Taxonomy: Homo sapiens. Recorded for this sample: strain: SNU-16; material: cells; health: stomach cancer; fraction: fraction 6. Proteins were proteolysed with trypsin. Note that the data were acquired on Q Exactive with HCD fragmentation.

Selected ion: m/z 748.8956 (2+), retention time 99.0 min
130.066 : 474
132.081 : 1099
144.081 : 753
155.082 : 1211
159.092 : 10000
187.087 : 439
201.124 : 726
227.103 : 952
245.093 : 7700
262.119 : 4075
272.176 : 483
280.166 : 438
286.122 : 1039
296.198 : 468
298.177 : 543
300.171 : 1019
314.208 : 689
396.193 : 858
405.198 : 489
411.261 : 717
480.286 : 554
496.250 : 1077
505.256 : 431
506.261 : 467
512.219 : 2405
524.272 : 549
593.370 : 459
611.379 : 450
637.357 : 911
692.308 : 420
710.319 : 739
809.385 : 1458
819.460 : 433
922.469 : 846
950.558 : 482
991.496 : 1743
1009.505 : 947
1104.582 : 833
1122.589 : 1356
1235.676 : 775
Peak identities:
m/z 262.119: y2
m/z 155.082: b2
m/z 286.122: b3
m/z 512.219: b5
m/z 710.319: b7
m/z 809.385: b8
m/z 922.469: b9
m/z 1009.505: b10
m/z 1122.589: b11
m/z 1235.676: b12
m/z 692.308: b7-H2O
m/z 991.496: b10-H2O
m/z 1104.582: b11-H2O
m/z 201.124: int TV
m/z 227.103: int PE
m/z 272.176: int LW-CO
m/z 280.166: int PTV-H2O
m/z 296.198: int TVL-H2O
m/z 298.177: int PTV
m/z 300.171: int LW
m/z 314.208: int TVL
m/z 411.261: int PTVL
m/z 524.272: int PEPTV
m/z 611.379: int PTVLSL
m/z 637.357: int PEPTVL
m/z 159.092: imm. W
Proposed sequence: PGMPEPTVLSLLWG (very high, 99%)
PTMs: none
Elemental formula: C70H109N15O19S
Error: +1.4 ppm
Share of listed intensity explained: 69%
Measured neutral mass: 1495.777 Da
Peptide ends: one end was not made by the enzyme
Residues whose order the peaks leave open: P1-G2, P4-E5, P6-T7, W13-G14